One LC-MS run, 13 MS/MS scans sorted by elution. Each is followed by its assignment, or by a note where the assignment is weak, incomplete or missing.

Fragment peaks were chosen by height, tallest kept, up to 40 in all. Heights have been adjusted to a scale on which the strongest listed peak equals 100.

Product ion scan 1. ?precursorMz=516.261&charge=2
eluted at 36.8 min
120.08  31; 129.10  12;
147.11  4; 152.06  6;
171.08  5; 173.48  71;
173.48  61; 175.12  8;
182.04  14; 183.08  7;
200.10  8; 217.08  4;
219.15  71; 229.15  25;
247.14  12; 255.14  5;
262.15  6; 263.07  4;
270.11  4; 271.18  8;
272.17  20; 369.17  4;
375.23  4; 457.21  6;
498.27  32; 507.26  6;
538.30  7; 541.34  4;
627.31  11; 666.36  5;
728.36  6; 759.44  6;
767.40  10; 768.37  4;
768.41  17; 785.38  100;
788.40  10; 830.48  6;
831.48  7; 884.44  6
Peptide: FVGTEPEPR (confidence 0.99)
Modified residues: none
Calculated mass: 1030.5084 Da
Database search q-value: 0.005
Order not shown by the fragments: P6-E7
Fragment matches:
120.08  31 = F immonium; 129.10  12 = ?;
147.11  4 = ?; 152.06  6 = ?;
171.08  5 = ?; 173.48  71 = ?;
173.48  61 = ?; 175.12  8 = y1;
182.04  14 = ?; 183.08  7 = ?;
200.10  8 = ?; 217.08  4 = ?;
219.15  71 = a2; 229.15  25 = ?;
247.14  12 = b2; 255.14  5 = y2-NH3;
262.15  6 = ?; 263.07  4 = ?;
270.11  4 = ?; 271.18  8 = ?;
272.17  20 = y2; 369.17  4 = ?;
375.23  4 = ?; 457.21  6 = ?;
498.27  32 = y4; 507.26  6 = precursor-H2O^2+;
538.30  7 = ?; 541.34  4 = ?;
627.31  11 = y5; 666.36  5 = ?;
728.36  6 = y6; 759.44  6 = ?;
767.40  10 = ?; 768.37  4 = ?;
768.41  17 = ?; 785.38  100 = y7;
788.40  10 = ?; 830.48  6 = ?;
831.48  7 = ?; 884.44  6 = y8

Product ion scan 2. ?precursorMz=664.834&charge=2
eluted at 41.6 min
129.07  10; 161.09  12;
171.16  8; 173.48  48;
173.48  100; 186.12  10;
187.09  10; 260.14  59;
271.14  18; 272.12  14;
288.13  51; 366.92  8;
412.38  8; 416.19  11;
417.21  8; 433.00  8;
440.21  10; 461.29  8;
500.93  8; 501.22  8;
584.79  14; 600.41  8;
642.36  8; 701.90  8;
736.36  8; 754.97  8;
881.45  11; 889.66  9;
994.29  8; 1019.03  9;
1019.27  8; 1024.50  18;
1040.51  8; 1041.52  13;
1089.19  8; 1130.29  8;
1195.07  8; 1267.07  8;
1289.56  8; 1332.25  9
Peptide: TWQGKPENVQAA (confidence 0.85); or something else (confidence 0.15)
Modified residues: none
Calculated mass: 1327.6521 Da
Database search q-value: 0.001
Order not shown by the fragments: T1-W2, G4-V9
Fragment matches:
129.07  10 = ?; 161.09  12 = y2;
171.16  8 = ?; 173.48  48 = ?;
173.48  100 = ?; 186.12  10 = ?;
187.09  10 = ?; 260.14  59 = a2;
271.14  18 = y3-H2O; 272.12  14 = y3-NH3;
288.13  51 = b2; 366.92  8 = ?;
412.38  8 = ?; 416.19  11 = b3;
417.21  8 = ?; 433.00  8 = ?;
440.21  10 = int(PENV); 461.29  8 = ?;
500.93  8 = ?; 501.22  8 = ?;
584.79  14 = b10^2+; 600.41  8 = ?;
642.36  8 = ?; 701.90  8 = ?;
736.36  8 = ?; 754.97  8 = ?;
881.45  11 = ?; 889.66  9 = ?;
994.29  8 = ?; 1019.03  9 = ?;
1019.27  8 = ?; 1024.50  18 = y10-NH3;
1040.51  8 = b9; 1041.52  13 = ?;
1089.19  8 = ?; 1130.29  8 = ?;
1195.07  8 = ?; 1267.07  8 = ?;
1289.56  8 = ?; 1332.25  9 = ?

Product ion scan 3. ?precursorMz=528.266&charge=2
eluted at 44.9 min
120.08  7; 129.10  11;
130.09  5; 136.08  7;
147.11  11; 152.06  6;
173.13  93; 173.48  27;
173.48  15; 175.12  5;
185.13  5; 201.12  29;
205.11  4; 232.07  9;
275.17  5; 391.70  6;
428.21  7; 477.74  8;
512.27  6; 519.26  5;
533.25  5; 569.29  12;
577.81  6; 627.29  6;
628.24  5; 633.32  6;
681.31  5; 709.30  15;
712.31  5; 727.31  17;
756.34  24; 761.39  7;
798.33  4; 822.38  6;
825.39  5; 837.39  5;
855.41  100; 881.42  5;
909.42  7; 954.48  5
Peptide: TVVEEELSK with a sodium ion in place of a proton (+21.982 Da); the site is not settled (confidence 0.90)
Fragment matches:
120.08  7 = ?; 129.10  11 = y1-H2O;
130.09  5 = y1-NH3; 136.08  7 = ?;
147.11  11 = y1; 152.06  6 = ?;
173.13  93 = a2; 173.48  27 = ?;
173.48  15 = ?; 175.12  5 = ?;
185.13  5 = ?; 201.12  29 = b2;
205.11  4 = ?; 232.07  9 = ?;
275.17  5 = ?; 391.70  6 = ?;
428.21  7 = y7^2+; 477.74  8 = y8^2+;
512.27  6 = ?; 519.26  5 = precursor-H2O^2+;
533.25  5 = ?; 569.29  12 = ?;
577.81  6 = ?; 627.29  6 = y5;
628.24  5 = ?; 633.32  6 = ?;
681.31  5 = a6; 709.30  15 = b6;
712.31  5 = ?; 727.31  17 = ?;
756.34  24 = y6; 761.39  7 = ?;
798.33  4 = ?; 822.38  6 = b7;
825.39  5 = ?; 837.39  5 = y7-H2O;
855.41  100 = y7; 881.42  5 = a8;
909.42  7 = b8; 954.48  5 = y8

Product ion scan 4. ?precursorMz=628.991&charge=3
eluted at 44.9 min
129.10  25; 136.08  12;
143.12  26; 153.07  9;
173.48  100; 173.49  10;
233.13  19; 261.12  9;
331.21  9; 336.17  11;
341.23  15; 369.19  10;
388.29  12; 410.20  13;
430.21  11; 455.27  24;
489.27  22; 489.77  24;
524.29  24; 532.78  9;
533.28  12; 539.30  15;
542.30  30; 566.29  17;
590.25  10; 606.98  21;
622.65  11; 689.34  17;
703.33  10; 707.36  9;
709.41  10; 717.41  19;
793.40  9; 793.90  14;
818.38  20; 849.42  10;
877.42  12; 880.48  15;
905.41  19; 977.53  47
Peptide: none found

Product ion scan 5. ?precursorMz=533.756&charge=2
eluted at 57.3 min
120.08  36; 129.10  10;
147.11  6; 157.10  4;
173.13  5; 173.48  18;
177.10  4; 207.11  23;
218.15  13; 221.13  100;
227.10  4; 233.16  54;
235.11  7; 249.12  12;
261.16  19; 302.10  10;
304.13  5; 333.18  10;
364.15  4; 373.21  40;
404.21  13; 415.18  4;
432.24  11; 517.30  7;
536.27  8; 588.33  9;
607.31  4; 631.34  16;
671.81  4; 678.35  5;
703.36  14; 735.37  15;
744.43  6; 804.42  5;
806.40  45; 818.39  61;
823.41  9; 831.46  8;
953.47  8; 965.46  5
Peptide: TFN(deam)DALADAK (confidence 0.99)
Modified residues: deamidation on N3
Calculated mass: 1065.4979 Da
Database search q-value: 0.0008
Order not shown by the fragments: none
Fragment matches:
120.08  36 = F immonium; 129.10  10 = y1-H2O;
147.11  6 = y1; 157.10  4 = ?;
173.13  5 = ?; 173.48  18 = ?;
177.10  4 = ?; 207.11  23 = ?;
218.15  13 = y2; 221.13  100 = a2;
227.10  4 = ?; 233.16  54 = ?;
235.11  7 = ?; 249.12  12 = b2;
261.16  19 = ?; 302.10  10 = int(N(deam)DA);
304.13  5 = ?; 333.18  10 = y3;
364.15  4 = b3; 373.21  40 = ?;
404.21  13 = y4; 415.18  4 = int(N(deam)DAL);
432.24  11 = ?; 517.30  7 = y5;
536.27  8 = ?; 588.33  9 = y6;
607.31  4 = ?; 631.34  16 = ?;
671.81  4 = ?; 678.35  5 = ?;
703.36  14 = y7; 735.37  15 = ?;
744.43  6 = ?; 804.42  5 = ?;
806.40  45 = ?; 818.39  61 = y8;
823.41  9 = ?; 831.46  8 = ?;
953.47  8 = ?; 965.46  5 = y9

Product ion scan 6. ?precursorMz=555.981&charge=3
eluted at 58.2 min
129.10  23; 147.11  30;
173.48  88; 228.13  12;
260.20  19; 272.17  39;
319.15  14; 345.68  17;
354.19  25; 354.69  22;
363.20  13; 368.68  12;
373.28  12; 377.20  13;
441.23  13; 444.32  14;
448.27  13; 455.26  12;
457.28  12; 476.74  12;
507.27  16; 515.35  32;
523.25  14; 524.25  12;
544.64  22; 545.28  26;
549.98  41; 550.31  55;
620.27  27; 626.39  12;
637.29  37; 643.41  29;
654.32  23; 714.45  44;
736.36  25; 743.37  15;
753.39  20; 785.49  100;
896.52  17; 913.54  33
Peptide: QGKPENVQAAQAALLK (confidence 0.99)
Modified residues: none
Calculated mass: 1664.9210 Da
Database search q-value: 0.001
Order not shown by the fragments: Q1-N6
Fragment matches:
129.10  23 = y1-H2O; 147.11  30 = y1;
173.48  88 = ?; 228.13  12 = int(VQ);
260.20  19 = y2; 272.17  39 = ?;
319.15  14 = b6-NH3^2+; 345.68  17 = ?;
354.19  25 = ?; 354.69  22 = ?;
363.20  13 = ?; 368.68  12 = b7-NH3^2+;
373.28  12 = y3; 377.20  13 = b7^2+;
441.23  13 = b8^2+; 444.32  14 = y4;
448.27  13 = ?; 455.26  12 = ?;
457.28  12 = y9^2+; 476.74  12 = b9^2+;
507.27  16 = ?; 515.35  32 = y5;
523.25  14 = b5-NH3; 524.25  12 = ?;
544.64  22 = ?; 545.28  26 = ?;
549.98  41 = precursor-H2O^3+; 550.31  55 = precursor-H2O^3+ isotope;
620.27  27 = ?; 626.39  12 = y6-NH3;
637.29  37 = b6-NH3; 643.41  29 = y6;
654.32  23 = b6; 714.45  44 = y7;
736.36  25 = b7-NH3; 743.37  15 = ?;
753.39  20 = b7; 785.49  100 = y8;
896.52  17 = y9-NH3; 913.54  33 = y9

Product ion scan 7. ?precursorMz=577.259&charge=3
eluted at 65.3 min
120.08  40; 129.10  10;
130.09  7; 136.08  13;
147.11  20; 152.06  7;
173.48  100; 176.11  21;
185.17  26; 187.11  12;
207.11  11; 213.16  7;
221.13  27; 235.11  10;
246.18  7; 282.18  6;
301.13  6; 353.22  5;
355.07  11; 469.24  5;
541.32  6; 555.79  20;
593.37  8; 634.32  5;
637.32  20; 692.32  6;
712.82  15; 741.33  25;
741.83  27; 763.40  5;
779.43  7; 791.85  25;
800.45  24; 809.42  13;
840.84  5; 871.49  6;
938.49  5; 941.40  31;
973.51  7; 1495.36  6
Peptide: FTGC(triox)YHGHADSFLVK (confidence 0.90)
Modified residues: trioxidation on C4
Calculated mass: 1728.7566 Da
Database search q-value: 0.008
Order not shown by the fragments: G7-H8, A9-D10, S11-L13
Fragment matches:
120.08  40 = F immonium; 129.10  10 = y1-H2O;
130.09  7 = y1-NH3; 136.08  13 = Y immonium;
147.11  20 = y1; 152.06  7 = ?;
173.48  100 = ?; 176.11  21 = ?;
185.17  26 = ?; 187.11  12 = ?;
207.11  11 = ?; 213.16  7 = ?;
221.13  27 = a2; 235.11  10 = ?;
246.18  7 = y2; 282.18  6 = ?;
301.13  6 = ?; 353.22  5 = ?;
355.07  11 = ?; 469.24  5 = ?;
541.32  6 = ?; 555.79  20 = y10^2+;
593.37  8 = y5; 634.32  5 = ?;
637.32  20 = y11^2+; 692.32  6 = ?;
712.82  15 = y12^2+; 741.33  25 = y13^2+;
741.83  27 = y13^2+ isotope; 763.40  5 = ?;
779.43  7 = y7; 791.85  25 = y14^2+;
800.45  24 = ?; 809.42  13 = ?;
840.84  5 = ?; 871.49  6 = ?;
938.49  5 = ?; 941.40  31 = ?;
973.51  7 = y9; 1495.36  6 = ?

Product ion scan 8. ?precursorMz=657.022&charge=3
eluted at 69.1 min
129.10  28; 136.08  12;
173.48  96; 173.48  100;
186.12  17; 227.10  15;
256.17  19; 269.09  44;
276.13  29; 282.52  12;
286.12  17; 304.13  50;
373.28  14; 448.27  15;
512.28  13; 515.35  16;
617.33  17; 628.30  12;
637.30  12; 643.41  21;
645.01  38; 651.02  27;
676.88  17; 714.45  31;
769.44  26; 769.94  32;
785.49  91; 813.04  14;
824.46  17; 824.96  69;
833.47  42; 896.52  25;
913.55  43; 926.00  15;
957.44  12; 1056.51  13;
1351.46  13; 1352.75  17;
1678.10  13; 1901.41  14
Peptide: TW(ox)QGKPENVQAAQAALLK (confidence 0.75); or something else (confidence 0.25)
Fragment matches:
129.10  28 = y1-H2O; 136.08  12 = ?;
173.48  96 = ?; 173.48  100 = ?;
186.12  17 = int(GK); 227.10  15 = int(PE);
256.17  19 = int(AAL); 269.09  44 = ?;
276.13  29 = a2; 282.52  12 = ?;
286.12  17 = b2-H2O; 304.13  50 = b2;
373.28  14 = y3; 448.27  15 = ?;
512.28  13 = ?; 515.35  16 = y5;
617.33  17 = ?; 628.30  12 = b11^2+;
637.30  12 = ?; 643.41  21 = y6;
645.01  38 = ?; 651.02  27 = precursor-H2O^3+;
676.88  17 = y13^2+; 714.45  31 = y7;
769.44  26 = y15^2+; 769.94  32 = y15^2+ isotope;
785.49  91 = y8; 813.04  14 = ?;
824.46  17 = y16-H2O^2+; 824.96  69 = y16-NH3^2+;
833.47  42 = y16^2+; 896.52  25 = y9-NH3;
913.55  43 = y9; 926.00  15 = ?;
957.44  12 = b8; 1056.51  13 = b9;
1351.46  13 = ?; 1352.75  17 = y13;
1678.10  13 = ?; 1901.41  14 = ?

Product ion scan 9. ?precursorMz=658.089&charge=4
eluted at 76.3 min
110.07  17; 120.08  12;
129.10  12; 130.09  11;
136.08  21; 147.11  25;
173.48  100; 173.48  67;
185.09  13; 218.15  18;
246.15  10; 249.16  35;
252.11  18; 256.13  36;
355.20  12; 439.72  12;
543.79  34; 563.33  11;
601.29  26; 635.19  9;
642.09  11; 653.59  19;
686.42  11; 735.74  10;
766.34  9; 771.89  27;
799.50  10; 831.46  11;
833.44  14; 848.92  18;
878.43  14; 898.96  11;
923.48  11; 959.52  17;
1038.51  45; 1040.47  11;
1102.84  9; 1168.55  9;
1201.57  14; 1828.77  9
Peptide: HNVVILANHQTEADPGVFAHM(ox)LAK selected as M+1 (confidence 0.90)
Modified residues: oxidation on M21
Calculated mass: 2627.3278 Da
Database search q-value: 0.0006
Order not shown by the fragments: H1-N2, V3-I5, L6-D14, P15-G16, F18-L22
Fragment matches:
110.07  17 = H immonium; 120.08  12 = F immonium;
129.10  12 = y1-H2O; 130.09  11 = y1-NH3;
136.08  21 = ?; 147.11  25 = y1;
173.48  100 = ?; 173.48  67 = ?;
185.09  13 = ?; 218.15  18 = y2;
246.15  10 = ?; 249.16  35 = ?;
252.11  18 = b2; 256.13  36 = ?;
355.20  12 = ?; 439.72  12 = ?;
543.79  34 = y10^2+; 563.33  11 = b5;
601.29  26 = ?; 635.19  9 = ?;
642.09  11 = ?; 653.59  19 = precursor-NH3^4+;
686.42  11 = ?; 735.74  10 = ?;
766.34  9 = ?; 771.89  27 = b14^2+;
799.50  10 = ?; 831.46  11 = ?;
833.44  14 = y7; 848.92  18 = b16^2+;
878.43  14 = ?; 898.96  11 = ?;
923.48  11 = ?; 959.52  17 = ?;
1038.51  45 = ?; 1040.47  11 = ?;
1102.84  9 = ?; 1168.55  9 = ?;
1201.57  14 = ?; 1828.77  9 = ?

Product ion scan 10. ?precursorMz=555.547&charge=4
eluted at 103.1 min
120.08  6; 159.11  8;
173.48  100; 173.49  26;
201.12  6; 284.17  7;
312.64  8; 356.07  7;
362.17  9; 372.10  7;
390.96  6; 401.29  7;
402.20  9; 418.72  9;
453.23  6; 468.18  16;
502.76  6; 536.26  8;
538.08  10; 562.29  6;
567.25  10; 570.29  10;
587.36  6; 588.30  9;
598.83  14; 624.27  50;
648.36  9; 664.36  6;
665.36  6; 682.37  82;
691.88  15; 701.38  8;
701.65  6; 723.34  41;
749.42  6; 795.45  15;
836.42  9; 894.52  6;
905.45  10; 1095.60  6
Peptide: HSN(deam)GAVGVISVTSNVIPGLMHK selected as M+1 (confidence 0.90)
Modified residues: deamidation on N3
Calculated mass: 2217.1576 Da
Order not shown by the fragments: H1-S2, N3-A5, S13-N14, P17-M20, H21-K22
Fragment matches:
120.08  6 = ?; 159.11  8 = ?;
173.48  100 = ?; 173.49  26 = ?;
201.12  6 = int(IS); 284.17  7 = y2;
312.64  8 = b7^2+; 356.07  7 = ?;
362.17  9 = b8^2+; 372.10  7 = ?;
390.96  6 = ?; 401.29  7 = ?;
402.20  9 = int(VTSN); 418.72  9 = b9^2+;
453.23  6 = b10-H2O^2+; 468.18  16 = b5;
502.76  6 = b11-H2O^2+; 536.26  8 = int(PGLMH);
538.08  10 = ?; 562.29  6 = b12^2+;
567.25  10 = b6; 570.29  10 = ?;
587.36  6 = ?; 588.30  9 = ?;
598.83  14 = y11^2+; 624.27  50 = b7;
648.36  9 = y12^2+; 664.36  6 = ?;
665.36  6 = y20^3+; 682.37  82 = y6;
691.88  15 = y13^2+; 701.38  8 = ?;
701.65  6 = ?; 723.34  41 = b8;
749.42  6 = ?; 795.45  15 = y7;
836.42  9 = b9; 894.52  6 = y8;
905.45  10 = b10-H2O; 1095.60  6 = y10

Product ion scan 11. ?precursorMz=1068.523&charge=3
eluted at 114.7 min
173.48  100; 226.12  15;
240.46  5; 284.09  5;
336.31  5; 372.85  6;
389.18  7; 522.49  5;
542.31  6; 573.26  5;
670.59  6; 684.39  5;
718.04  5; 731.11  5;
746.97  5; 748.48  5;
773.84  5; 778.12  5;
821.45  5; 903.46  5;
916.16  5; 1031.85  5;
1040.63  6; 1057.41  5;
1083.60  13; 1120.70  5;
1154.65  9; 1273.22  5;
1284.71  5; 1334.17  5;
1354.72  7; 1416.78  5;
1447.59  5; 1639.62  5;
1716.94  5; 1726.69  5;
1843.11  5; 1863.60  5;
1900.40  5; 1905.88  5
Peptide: FFSPETVLSTM(ox)C(cam)GSPQYVAPEVLGVGDGLK selected as M+2 (confidence 0.60); or something else (confidence 0.40)
Fragment matches:
173.48  100 = ?; 226.12  15 = ?;
240.46  5 = ?; 284.09  5 = ?;
336.31  5 = ?; 372.85  6 = ?;
389.18  7 = ?; 522.49  5 = ?;
542.31  6 = y11^2+; 573.26  5 = ?;
670.59  6 = ?; 684.39  5 = ?;
718.04  5 = ?; 731.11  5 = ?;
746.97  5 = ?; 748.48  5 = ?;
773.84  5 = ?; 778.12  5 = ?;
821.45  5 = y16^2+; 903.46  5 = b8-H2O;
916.16  5 = ?; 1031.85  5 = ?;
1040.63  6 = ?; 1057.41  5 = ?;
1083.60  13 = y11; 1120.70  5 = ?;
1154.65  9 = y12; 1273.22  5 = ?;
1284.71  5 = ?; 1334.17  5 = ?;
1354.72  7 = ?; 1416.78  5 = y14;
1447.59  5 = ?; 1639.62  5 = ?;
1716.94  5 = ?; 1726.69  5 = ?;
1843.11  5 = ?; 1863.60  5 = ?;
1900.40  5 = ?; 1905.88  5 = ?

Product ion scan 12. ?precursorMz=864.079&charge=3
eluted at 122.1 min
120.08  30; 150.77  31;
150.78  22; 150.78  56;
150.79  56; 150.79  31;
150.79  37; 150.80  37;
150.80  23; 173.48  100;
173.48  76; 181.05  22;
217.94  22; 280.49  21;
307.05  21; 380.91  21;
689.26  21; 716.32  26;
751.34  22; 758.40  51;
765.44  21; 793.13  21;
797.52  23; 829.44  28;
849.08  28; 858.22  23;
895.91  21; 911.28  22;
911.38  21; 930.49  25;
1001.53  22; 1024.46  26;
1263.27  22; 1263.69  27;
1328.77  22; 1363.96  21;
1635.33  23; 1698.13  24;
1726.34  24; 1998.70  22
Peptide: YPDVSYADLFQMASATAIEASGGPK selected as M+1 (confidence 0.90)
Modified residues: none
Calculated mass: 2588.2105 Da
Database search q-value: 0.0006
Order not shown by the fragments: Y1-D8, F10-S14, I18-K25
Fragment matches:
120.08  30 = F immonium; 150.77  31 = ?;
150.78  22 = ?; 150.78  56 = ?;
150.79  56 = ?; 150.79  31 = ?;
150.79  37 = ?; 150.80  37 = ?;
150.80  23 = ?; 173.48  100 = ?;
173.48  76 = ?; 181.05  22 = ?;
217.94  22 = ?; 280.49  21 = ?;
307.05  21 = ?; 380.91  21 = ?;
689.26  21 = ?; 716.32  26 = ?;
751.34  22 = ?; 758.40  51 = y8;
765.44  21 = ?; 793.13  21 = ?;
797.52  23 = ?; 829.44  28 = y9;
849.08  28 = ?; 858.22  23 = ?;
895.91  21 = ?; 911.28  22 = ?;
911.38  21 = b8; 930.49  25 = y10;
1001.53  22 = y11; 1024.46  26 = b9;
1263.27  22 = ?; 1263.69  27 = ?;
1328.77  22 = ?; 1363.96  21 = ?;
1635.33  23 = ?; 1698.13  24 = ?;
1726.34  24 = ?; 1998.70  22 = ?

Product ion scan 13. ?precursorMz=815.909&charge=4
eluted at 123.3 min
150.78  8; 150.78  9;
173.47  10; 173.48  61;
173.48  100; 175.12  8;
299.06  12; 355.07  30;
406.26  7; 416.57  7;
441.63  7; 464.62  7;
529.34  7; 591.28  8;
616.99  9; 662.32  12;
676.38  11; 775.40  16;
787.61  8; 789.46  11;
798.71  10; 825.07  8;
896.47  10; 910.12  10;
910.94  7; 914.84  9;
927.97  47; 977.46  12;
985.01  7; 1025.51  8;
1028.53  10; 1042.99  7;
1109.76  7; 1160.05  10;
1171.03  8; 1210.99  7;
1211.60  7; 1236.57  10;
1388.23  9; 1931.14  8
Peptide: KAFDEAISDLDSLGEDSYKDSALIM(ox)QLLR selected as M+1 (confidence 0.90)
Modified residues: oxidation on M25
Calculated mass: 3258.5966 Da
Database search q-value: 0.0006
Order not shown by the fragments: K1-E5, S8-D9, L10-L13, G14-K19, D20-L23, Q26-L28
Fragment matches:
150.78  8 = ?; 150.78  9 = ?;
173.47  10 = ?; 173.48  61 = ?;
173.48  100 = ?; 175.12  8 = y1;
299.06  12 = ?; 355.07  30 = ?;
406.26  7 = ?; 416.57  7 = ?;
441.63  7 = ?; 464.62  7 = ?;
529.34  7 = y4; 591.28  8 = b5;
616.99  9 = ?; 662.32  12 = b6;
676.38  11 = y5; 775.40  16 = b7;
787.61  8 = ?; 789.46  11 = y6;
798.71  10 = ?; 825.07  8 = ?;
896.47  10 = ?; 910.12  10 = ?;
910.94  7 = ?; 914.84  9 = ?;
927.97  47 = y16^2+; 977.46  12 = b9;
985.01  7 = ?; 1025.51  8 = ?;
1028.53  10 = ?; 1042.99  7 = b19^2+;
1109.76  7 = ?; 1160.05  10 = ?;
1171.03  8 = ?; 1210.99  7 = ?;
1211.60  7 = ?; 1236.57  10 = ?;
1388.23  9 = ?; 1931.14  8 = ?

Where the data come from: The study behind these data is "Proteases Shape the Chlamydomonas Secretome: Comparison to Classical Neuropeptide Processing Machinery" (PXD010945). The sample derives from Chlamydomonas reinhardtii. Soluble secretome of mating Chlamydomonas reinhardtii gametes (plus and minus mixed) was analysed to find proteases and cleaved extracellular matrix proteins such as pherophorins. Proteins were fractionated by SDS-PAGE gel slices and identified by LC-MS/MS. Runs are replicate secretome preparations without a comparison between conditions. Experimental condition: material: soluble secretome of mating gametes; extract: SDS-PAGE gel slice, tryptic digest. Peptides were generated by digestion with trypsin. Instrument: Orbitrap Fusion, HCD.